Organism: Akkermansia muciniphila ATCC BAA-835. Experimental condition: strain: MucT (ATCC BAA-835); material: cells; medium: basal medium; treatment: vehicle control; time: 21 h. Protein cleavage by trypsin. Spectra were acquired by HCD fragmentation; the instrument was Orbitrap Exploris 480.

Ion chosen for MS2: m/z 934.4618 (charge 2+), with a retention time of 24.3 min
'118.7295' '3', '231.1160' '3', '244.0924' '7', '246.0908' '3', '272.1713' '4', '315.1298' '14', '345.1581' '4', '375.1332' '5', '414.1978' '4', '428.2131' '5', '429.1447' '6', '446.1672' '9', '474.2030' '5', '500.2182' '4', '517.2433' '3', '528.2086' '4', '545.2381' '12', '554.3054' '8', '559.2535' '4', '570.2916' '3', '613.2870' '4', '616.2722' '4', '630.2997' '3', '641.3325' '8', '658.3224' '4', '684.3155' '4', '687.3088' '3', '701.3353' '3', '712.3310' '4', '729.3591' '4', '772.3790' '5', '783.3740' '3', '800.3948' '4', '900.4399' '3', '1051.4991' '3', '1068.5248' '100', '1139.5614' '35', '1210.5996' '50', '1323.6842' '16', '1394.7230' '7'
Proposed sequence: VMNEAIAAPAQMSPNAPR 99%
PTMs: none; Precursor mass error: +0.5 ppm; Matched intensity: 88%; Backbone bonds with an ion: 12 of 17; Source protein: Polyribonucleotide nucleotidyltransferase (pnp, B2UNA9); Residues: 543-560; Organism: Akkermansia muciniphila
Fragment ions: 272.1713: y2 | 554.3054: y5 | 641.3325: y6 | 772.3790: y7 | 900.4399: y8 | 1068.5248: y10 | 1139.5614: y11 | 1210.5996: y12 | 1323.6842: y13 | 1394.7230: y14 | 231.1160: b2 | 345.1581: b3 | 474.2030: b4 | 545.2381: b5 | 658.3224: b6 | 729.3591: b7 | 800.3948: b8 | 1051.4991: y10-NH3 | 528.2086: b5-NH3 | 712.3310: b7-NH3 | 783.3740: b8-NH3 | 517.2433: a5 | 244.0924: internal NE | 246.0908: internal MN | 315.1298: internal NEA | 375.1332: internal MNE | 428.2131: internal NEAI | 446.1672: internal MNEA